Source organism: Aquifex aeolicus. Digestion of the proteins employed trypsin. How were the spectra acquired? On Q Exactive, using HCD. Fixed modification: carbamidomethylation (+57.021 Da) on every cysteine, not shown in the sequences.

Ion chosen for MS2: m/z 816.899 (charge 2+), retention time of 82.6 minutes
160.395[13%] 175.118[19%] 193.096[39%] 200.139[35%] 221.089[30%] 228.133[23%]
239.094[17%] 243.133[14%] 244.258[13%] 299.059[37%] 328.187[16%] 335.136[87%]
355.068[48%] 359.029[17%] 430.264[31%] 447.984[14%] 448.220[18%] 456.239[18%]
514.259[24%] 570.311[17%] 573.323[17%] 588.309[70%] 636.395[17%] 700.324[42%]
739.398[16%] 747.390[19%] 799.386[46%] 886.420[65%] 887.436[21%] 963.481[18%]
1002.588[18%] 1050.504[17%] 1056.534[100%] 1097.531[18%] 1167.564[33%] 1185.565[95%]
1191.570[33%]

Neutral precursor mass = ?
Using (m/z − 1.00728) × 2, the mass is 1631.783 Da.

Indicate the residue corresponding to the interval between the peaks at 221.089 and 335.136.
The difference is 114.047, which corresponds to asparagine (N), residue mass 114.043.

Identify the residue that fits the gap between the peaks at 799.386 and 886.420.
Peak-to-peak difference 87.034; matches serine (S), residue mass 87.032.

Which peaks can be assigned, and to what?
514.26 -> y4, 700.32 -> y6 +GE, 799.39 -> y7 +V, 886.42 -> y8 +S, 1056.53 -> y10 +GL, 1185.57 -> y11 +E, 221.09 -> b2 +GY, 335.14 -> b3 +N, 448.22 -> b4 +I, 1167.56 -> y11-18, 193.10 -> a2, 200.14 -> internal NI-28, 228.13 -> internal NI, 243.13 -> internal IE

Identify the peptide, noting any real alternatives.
{"GYNIEGLSVGETHEK": "firm, 99%"}